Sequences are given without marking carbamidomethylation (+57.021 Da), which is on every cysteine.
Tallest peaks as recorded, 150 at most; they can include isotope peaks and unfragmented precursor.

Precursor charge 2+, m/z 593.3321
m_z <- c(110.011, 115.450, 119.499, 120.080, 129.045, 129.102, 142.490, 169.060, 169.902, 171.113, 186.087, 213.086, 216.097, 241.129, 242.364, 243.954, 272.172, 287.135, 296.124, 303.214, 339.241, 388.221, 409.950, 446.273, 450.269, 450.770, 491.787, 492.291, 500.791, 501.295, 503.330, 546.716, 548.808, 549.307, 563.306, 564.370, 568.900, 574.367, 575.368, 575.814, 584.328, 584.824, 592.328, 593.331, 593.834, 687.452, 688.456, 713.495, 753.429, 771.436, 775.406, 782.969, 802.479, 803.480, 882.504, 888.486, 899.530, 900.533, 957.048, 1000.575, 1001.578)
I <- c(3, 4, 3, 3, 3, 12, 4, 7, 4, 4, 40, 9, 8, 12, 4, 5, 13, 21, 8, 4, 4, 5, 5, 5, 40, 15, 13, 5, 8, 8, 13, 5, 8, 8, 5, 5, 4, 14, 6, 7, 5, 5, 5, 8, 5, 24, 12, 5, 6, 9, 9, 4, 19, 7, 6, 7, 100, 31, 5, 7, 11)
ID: ANTPDLASIRK
Reliability: secure
Modifications: none
Formula: C50H88N16O17
Bonds covered: 7 of 10
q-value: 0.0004
Observed mass: 1184.650 Da
Cleavage: one end was not made by the enzyme
Order taken from the database: A1-N2, S8-I9, R10-K11
Ion assignments:
303.214: y2 +RK
503.330: y4 +SI
574.367: y5 +A
687.452: y6 +L
802.479: y7 +D
899.530: y8 +P
450.269: y8²⁺
1000.575: y9 +T
500.791: y9²⁺
186.087: b2 +AN
287.135: b3 +T
129.102: y1-H2O
882.504: y8-NH3
491.787: y9-H2O²⁺
548.808: y10-H2O²⁺
169.060: b2-NH3
584.328: prec-H2O²⁺
593.331: prec²⁺
213.086: PD internal
216.097: NT internal
450.770: y8²⁺ isotope
492.291: y9-H2O²⁺ isotope
501.295: y9²⁺ isotope
549.307: y10-H2O²⁺ isotope
575.368: y5 isotope
584.824: prec-H2O²⁺ isotope
593.834: prec²⁺ isotope
688.456: y6 isotope
803.480: y7 isotope
900.533: y8 isotope

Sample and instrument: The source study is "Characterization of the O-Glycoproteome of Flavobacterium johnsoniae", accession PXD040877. This sample is of Flavobacterium johnsoniae UW101 origin. Experimental condition: strain: UW101; extract: SDS-PAGE gel bands, trypsin digest. Peptides were produced with trypsin as the protease. The instrument used was Orbitrap Fusion Lumos.